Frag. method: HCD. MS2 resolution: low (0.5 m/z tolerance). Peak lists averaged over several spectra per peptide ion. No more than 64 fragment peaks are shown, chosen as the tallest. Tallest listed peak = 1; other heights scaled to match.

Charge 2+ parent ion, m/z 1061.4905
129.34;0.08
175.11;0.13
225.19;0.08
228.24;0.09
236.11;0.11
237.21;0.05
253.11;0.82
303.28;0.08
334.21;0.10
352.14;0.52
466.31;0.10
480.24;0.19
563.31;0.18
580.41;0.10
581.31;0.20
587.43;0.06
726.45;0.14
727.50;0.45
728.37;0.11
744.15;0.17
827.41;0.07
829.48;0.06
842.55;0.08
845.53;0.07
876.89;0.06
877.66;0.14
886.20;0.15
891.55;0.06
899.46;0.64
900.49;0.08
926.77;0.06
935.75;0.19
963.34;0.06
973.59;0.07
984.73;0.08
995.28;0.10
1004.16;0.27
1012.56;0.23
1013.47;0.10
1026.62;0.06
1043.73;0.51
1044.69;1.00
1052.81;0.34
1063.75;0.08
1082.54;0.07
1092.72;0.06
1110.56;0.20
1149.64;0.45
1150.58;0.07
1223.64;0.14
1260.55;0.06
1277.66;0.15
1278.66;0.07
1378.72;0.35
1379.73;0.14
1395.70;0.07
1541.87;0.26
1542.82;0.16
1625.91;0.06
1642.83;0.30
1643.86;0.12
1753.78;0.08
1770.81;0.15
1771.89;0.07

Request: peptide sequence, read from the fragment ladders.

The precursor ion at m/z 1061.4905 carries charge 2+, so its neutral mass is 2120.966 Da.

y ions: C-terminus first, starting mass water plus a proton (19.018):
y1 175.11: +156.09 = R
y2 303.28: +128.17 = K/Q
y3 466.31: +163.03 = Y
y4 580.41: +114.10 = N
y5 727.50: +147.09 = F
y6 842.55: +115.05 = D
y7 899.46: +56.91 = G
y8 1012.56: +113.10 = L/I
y9 1149.64: +137.08 = H
y10 1277.66: +128.02 = K/Q
y11 1378.72: +101.06 = T
y12 1541.87: +163.15 = Y
y13 1642.83: +100.96 = T
y14 1770.81: +127.98 = K/Q
Last y -> MH+ (whole peptide): 351.16 = a gap, not read here

For the b series, read from the N-terminus and start from a proton (1.007):
b2 253.11: +252.10 = a mass that would fit D + H
b3 352.14: +99.03 = V
b4 480.24: +128.10 = K/Q
b5 581.31: +101.07 = T
b7 845.53: +264.22 = a mass that would fit T + Y
b8 973.59: +128.06 = K/Q
b9 1110.56: +136.97 = H
b10 1223.64: +113.08 = L/I
b12 1395.70: +172.06 = a mass that would fit A + T, or D + G

From these steps alone: <gap 252.10>V(K/Q)TYT(K/Q)HLGDFNY(K/Q)R. Read L as L or I.

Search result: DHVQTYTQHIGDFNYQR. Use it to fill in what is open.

252.10 Da is DH, whose residues add up to 252.086.
Total: 2120.966 Da calculated, 2120.966 Da from the precursor.

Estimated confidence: 0.99
Peak identities: 175.11 (y1); 225.19 (a2); 236.11 (b2-NH3); 253.11 (b2); 303.28 (y2); 334.21 (b3-H2O); 352.14 (b3); 466.31 (y3); 480.24 (b4); 563.31 (b5-H2O or y4-NH3); 580.41 (y4); 581.31 (b5); 726.45 (b6-H2O); 727.50 (y5); 728.37 (y5 13C); 827.41 (b7-H2O); 842.55 (y6); 845.53 (b7); 876.89 (y14-H2O^2+); 886.20 (y14^2+); 899.46 (y7); 900.49 (y7 13C); 935.75 (y15^2+); 973.59 (b8); 1004.16 (y16^2+); 1012.56 (y8); 1013.47 (y8 13C); 1052.81 (precursor-H2O^2+); 1082.54 (a9); 1092.72 (b9-H2O); 1110.56 (b9); 1149.64 (y9); 1150.58 (y9 13C); 1223.64 (b10); 1260.55 (y10-NH3); 1277.66 (y10); 1278.66 (y10 13C); 1378.72 (y11); 1379.73 (y11 13C); 1395.70 (b12); 1541.87 (y12); 1625.91 (y13-NH3); 1642.83 (y13); 1643.86 (y13 13C); 1753.78 (y14-NH3); 1770.81 (y14); 1771.89 (y14 13C)